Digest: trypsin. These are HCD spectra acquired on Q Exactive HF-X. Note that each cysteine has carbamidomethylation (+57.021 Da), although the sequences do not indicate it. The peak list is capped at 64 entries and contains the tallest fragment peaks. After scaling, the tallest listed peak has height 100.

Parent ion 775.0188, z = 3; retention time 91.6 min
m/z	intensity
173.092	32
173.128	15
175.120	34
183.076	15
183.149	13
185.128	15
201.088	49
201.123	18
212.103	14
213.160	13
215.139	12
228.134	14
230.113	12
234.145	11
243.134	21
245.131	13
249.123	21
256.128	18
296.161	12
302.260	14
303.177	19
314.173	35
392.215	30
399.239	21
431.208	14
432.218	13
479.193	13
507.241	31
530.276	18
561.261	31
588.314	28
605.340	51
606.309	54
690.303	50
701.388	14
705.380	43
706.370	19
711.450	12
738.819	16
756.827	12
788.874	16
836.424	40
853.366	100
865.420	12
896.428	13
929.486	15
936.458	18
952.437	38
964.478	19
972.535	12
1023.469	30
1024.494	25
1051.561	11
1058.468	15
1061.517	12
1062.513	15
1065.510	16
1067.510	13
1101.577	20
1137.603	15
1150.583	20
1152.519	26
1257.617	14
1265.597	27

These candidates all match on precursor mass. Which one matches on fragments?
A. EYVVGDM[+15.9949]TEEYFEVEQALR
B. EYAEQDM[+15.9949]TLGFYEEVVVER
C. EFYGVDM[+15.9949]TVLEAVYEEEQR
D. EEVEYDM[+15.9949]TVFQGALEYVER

C. The b and y ions that match come to 1 for A, 1 for B, 10 for C and 3 for D.

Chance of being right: 99%
Peak assignments: 853.366 y6, 690.303 y5, 952.437 y7, 175.120 y1, 561.261 y4, 1023.469 y8, 1265.597 y10, 1152.519 y9, 249.123 a2, 303.177 y2, 432.218 y3, 479.193 b4-18
Likely co-fragmented peptide: EALMTTVHAMTATQMVVDGTSK (3+), giving 201.088 b2, 234.145 y2, 314.173 b3, 392.215 y4, 507.241 y5, 606.309 y6, 705.380 y7, 964.478 y9